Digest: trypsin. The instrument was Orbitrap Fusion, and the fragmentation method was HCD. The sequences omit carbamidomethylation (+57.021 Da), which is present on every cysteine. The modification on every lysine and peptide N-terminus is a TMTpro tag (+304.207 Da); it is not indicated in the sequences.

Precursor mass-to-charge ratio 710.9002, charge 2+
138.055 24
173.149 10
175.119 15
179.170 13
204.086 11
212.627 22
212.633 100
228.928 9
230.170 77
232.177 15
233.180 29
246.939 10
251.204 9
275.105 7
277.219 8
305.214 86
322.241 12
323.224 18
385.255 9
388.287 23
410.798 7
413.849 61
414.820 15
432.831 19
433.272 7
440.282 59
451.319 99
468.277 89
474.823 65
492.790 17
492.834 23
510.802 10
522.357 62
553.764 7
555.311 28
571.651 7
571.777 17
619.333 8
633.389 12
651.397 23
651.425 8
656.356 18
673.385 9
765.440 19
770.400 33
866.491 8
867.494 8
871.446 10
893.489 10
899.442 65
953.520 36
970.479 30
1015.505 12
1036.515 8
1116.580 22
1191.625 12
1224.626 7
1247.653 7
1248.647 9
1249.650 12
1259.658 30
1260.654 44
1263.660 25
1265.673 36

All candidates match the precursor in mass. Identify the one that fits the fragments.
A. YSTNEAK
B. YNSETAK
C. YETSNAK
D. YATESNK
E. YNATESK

Candidate A.

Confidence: secure
Marked peaks:
* 305.214 = intact tag
* 440.282 = a(1)
* 451.319 = y(1)
* 468.277 = b(1)
* 522.357 = y(2)
* 555.311 = b(2)
* 633.389 = y(3)-H2O
* 651.397 = y(3)
* 656.356 = b(3)
* 765.440 = y(4)
* 770.400 = b(4)
* 866.491 = y(5)
* 867.494 = y(5) 13C
* 871.446 = a(5)
* 899.442 = b(5)
* 953.520 = y(6)
* 970.479 = b(6)